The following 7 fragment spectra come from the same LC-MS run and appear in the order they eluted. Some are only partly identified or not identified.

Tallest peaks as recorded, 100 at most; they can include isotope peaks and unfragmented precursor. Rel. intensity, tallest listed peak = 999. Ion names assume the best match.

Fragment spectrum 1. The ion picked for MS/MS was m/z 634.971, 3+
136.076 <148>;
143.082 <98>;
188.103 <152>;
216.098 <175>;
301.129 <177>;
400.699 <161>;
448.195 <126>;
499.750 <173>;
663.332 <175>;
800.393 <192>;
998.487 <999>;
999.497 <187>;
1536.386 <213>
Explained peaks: 663.332 is y6; 800.393 is y7; 400.699 is y7++; 998.487 is y9; 499.750 is y9++; 216.098 is b2; 188.103 is a2; 301.129 is int. YH; 448.195 is int. FYH; 136.076 is imm(Y); 999.497 is y9 M+1
Ranked matches: {"NTEFYHIPTHSDASK(fo)K": "doubtful, 30%", "other": "leaning, 70%"}

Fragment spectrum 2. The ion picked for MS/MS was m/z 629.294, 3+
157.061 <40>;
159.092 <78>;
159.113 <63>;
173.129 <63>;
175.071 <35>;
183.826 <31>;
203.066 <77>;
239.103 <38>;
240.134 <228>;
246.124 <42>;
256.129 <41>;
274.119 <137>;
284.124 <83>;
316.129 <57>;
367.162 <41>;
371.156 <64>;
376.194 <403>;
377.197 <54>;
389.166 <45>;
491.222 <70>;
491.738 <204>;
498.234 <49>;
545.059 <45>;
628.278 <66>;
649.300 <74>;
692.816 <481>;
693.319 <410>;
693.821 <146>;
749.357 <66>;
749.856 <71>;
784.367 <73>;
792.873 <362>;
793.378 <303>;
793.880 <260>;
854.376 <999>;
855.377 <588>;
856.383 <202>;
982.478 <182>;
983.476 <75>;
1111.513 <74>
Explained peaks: 376.194 is y4; 491.222 is y5; 854.376 is y8; 982.478 is y9; 491.738 is y9++; 1111.513 is y10; 649.300 is y11++; 692.816 is y12++; 749.357 is y13++; 792.873 is y14++; 203.066 is b2; 389.166 is b4; 284.124 is b3-H2O; 371.156 is b4-H2O; 175.071 is a2; 246.124 is int. SW-CO; 274.119 is int. SW; 316.129 is int. WE; 159.092 is imm(W); 377.197 is y4 M+1; 693.319 is y12++ M+1; 693.821 is y12++ M+2; 749.856 is y13++ M+1; 793.378 is y14++ M+1; 793.880 is y14++ M+2; 855.377 is y8 M+1; 856.383 is y8 M+2; 983.476 is y9 M+1
Ranked matches: {"N(deam)SVSLSWEKPEHDGGSR": "confident, 98%"}

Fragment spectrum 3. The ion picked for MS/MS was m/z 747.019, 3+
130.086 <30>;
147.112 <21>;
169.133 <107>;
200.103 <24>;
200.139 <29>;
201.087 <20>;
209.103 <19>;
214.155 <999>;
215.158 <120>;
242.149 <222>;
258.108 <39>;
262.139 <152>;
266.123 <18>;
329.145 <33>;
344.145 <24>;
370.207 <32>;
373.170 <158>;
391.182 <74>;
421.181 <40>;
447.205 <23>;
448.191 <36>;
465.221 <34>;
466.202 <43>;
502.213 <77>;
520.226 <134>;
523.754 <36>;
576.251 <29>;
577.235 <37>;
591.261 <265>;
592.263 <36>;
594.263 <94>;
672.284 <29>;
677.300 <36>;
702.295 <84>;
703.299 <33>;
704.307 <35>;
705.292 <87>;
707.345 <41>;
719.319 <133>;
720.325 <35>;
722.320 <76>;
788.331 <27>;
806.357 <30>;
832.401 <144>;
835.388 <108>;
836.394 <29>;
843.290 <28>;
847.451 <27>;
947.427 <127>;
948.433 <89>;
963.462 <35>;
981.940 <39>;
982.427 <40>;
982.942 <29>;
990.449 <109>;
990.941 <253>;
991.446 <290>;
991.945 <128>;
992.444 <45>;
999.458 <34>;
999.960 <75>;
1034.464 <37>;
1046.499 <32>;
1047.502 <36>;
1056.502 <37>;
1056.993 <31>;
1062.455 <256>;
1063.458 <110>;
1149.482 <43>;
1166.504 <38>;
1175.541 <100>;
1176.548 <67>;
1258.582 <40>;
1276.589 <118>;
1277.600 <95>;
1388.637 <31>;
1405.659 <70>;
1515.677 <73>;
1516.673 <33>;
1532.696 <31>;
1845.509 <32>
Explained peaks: 147.112 is y1; 262.139 is y2; 391.182 is y3; 520.226 is y4; 591.261 is y5; 719.319 is y6; 832.401 is y7; 947.427 is y8; 1062.455 is y9; 1175.541 is y10; 1276.589 is y11; 1532.696 is y13; 835.388 is y14++; 999.458 is y17++; 242.149 is b2; 370.207 is b3; 707.345 is b6; 963.462 is b8; 130.086 is y1-NH3; 373.170 is y3-H2O; 502.213 is y4-H2O; 702.295 is y6-NH3; 1258.582 is y11-H2O; 1515.677 is y13-NH3; 990.449 is y17-H2O++; 990.941 is y17-NH3++; 1046.499 is b9-H2O; 523.754 is b9-H2O++; 214.155 is a2; 200.103 is int. QA; 201.087 is int. EA; 209.103 is int. AH; 258.108 is int. QE; 266.123 is int. HQ; 329.145 is int. QEA; 344.145 is int. LDD; 465.221 is int. AHQQ; 466.202 is int. QEAH; 215.158 is a2 M+1; 592.263 is y5 M+1; 703.299 is y6-NH3 M+1; 720.325 is y6 M+1; 948.433 is y8 M+1; 991.446 is y17-NH3++ M+1; 991.945 is y17-NH3++ M+2; 992.444 is y17-NH3++ M+3; 999.960 is y17++ M+1; 1047.502 is b9-H2O M+1; 1063.458 is y9 M+1; 1176.548 is y10 M+1; 1277.600 is y11 M+1; 1516.673 is y13-NH3 M+1
Ranked matches: {"(cam)-ALQEAHQQTLDDLQAEEDK": "leaning, 70%", "other": "doubtful, 30%"}

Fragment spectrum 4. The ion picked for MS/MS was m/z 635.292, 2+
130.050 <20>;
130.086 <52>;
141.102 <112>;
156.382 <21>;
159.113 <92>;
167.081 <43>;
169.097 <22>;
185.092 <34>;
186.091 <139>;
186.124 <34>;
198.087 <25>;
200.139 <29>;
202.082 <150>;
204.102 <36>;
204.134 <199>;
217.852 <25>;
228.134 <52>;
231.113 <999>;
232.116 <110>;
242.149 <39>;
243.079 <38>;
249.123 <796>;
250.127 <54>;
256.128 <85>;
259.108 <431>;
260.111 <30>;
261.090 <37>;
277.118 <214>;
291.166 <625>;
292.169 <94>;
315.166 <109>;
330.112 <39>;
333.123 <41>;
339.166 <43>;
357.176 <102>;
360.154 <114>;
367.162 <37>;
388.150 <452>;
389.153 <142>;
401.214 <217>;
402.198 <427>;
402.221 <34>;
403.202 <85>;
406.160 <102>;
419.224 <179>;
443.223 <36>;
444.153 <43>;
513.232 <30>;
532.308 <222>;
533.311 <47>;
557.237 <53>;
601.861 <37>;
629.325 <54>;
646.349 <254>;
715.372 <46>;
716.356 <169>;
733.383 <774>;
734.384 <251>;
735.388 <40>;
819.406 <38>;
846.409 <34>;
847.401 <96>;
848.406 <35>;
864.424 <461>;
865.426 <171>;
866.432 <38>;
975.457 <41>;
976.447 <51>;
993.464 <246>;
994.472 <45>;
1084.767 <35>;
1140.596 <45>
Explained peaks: 646.349 is y5; 733.383 is y6; 864.424 is y7; 993.464 is y8; 277.118 is b2; 406.160 is b3; 629.325 is y5-NH3; 315.166 is y5-NH3++; 715.372 is y6-H2O; 716.356 is y6-NH3; 846.409 is y7-H2O; 847.401 is y7-NH3; 975.457 is y8-H2O; 976.447 is y8-NH3; 259.108 is b2-H2O; 388.150 is b3-H2O; 249.123 is a2; 242.149 is int. QL; 243.079 is int. EM-H2O; 261.090 is int. EM; 250.127 is a2 M+1; 260.111 is b2-H2O M+1; 389.153 is b3-H2O M+1; 734.384 is y6 M+1; 735.388 is y6 M+2; 848.406 is y7-NH3 M+1; 865.426 is y7 M+1; 866.432 is y7 M+2; 994.472 is y8 M+1
Ranked matches: {"EFEMSQLQ(deam)TR": "leaning, 70%", "EFEMSQ(deam)LQTR": "doubtful, 10%", "other": "doubtful, 20%"}

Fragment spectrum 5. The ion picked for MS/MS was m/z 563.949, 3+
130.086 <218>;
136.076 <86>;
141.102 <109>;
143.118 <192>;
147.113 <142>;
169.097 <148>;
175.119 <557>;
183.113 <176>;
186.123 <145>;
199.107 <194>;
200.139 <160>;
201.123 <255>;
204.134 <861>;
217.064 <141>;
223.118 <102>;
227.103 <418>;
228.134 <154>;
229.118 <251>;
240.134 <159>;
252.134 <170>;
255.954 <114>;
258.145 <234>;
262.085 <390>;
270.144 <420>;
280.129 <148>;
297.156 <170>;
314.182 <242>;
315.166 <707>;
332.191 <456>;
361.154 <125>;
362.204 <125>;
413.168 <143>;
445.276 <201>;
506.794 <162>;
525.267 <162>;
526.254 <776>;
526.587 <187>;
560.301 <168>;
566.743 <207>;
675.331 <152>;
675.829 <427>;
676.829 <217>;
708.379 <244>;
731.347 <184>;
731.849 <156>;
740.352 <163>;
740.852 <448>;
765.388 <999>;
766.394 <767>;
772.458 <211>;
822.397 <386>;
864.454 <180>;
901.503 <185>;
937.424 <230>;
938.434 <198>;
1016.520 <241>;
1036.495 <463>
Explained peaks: -
Ranked matches: unidentified

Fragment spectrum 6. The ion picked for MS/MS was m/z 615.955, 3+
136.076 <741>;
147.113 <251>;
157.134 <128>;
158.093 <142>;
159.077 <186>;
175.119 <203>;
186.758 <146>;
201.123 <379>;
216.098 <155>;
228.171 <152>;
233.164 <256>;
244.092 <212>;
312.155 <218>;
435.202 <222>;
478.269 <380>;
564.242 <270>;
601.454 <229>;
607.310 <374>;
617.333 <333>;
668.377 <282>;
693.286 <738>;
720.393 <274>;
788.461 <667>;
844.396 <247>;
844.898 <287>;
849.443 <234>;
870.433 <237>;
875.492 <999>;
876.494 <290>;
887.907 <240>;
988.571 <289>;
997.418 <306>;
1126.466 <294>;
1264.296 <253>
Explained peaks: 147.113 is y1; 478.269 is y4; 607.310 is y5; 720.393 is y6; 849.443 is y7; 844.396 is y14++; 887.907 is y15++; 159.077 is b2; 216.098 is b3; 997.418 is b9; 1126.466 is b10; 844.898 is y14++ M+1
Ranked matches: {"ASGEH(cam)VTEEEIESLMK": "doubtful, 35%", "ASGEHVTE(cam)EEIESLMK": "doubtful, 15%", "ASGEHVTEE(cam)EIESLMK": "doubtful, 15%", "ASGE(cam)HVTEEEIESLMK": "doubtful, 10%", "other": "doubtful, 25%"}

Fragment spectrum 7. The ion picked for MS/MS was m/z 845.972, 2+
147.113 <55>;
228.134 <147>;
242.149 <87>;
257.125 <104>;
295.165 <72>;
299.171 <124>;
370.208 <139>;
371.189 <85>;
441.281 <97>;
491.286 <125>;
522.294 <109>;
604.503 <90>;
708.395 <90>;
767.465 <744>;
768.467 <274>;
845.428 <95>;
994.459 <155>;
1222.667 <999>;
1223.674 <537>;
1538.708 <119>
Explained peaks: 147.113 is y1; 767.465 is y7; 1222.667 is y12; 242.149 is b2; 299.171 is b3; 370.208 is b4; 228.134 is int. GAV; 257.125 is int. QGA; 522.294 is int. PPVLD; 768.467 is y7 M+1; 1223.674 is y12 M+1
Ranked matches: {"LQGAVPAASEPPVLDVK": "fairly confident, 90%"}

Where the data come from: The sample was obtained from Mus musculus. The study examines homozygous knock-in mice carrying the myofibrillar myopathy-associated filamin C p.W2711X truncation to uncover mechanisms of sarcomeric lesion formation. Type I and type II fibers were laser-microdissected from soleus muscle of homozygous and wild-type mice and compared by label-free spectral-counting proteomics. Recorded for this sample: material: soleus muscle fiber sarcoplasm, laser-microdissected; extract: tryptic digest. The peptides result from digestion with trypsin. Instrument = Q Exactive.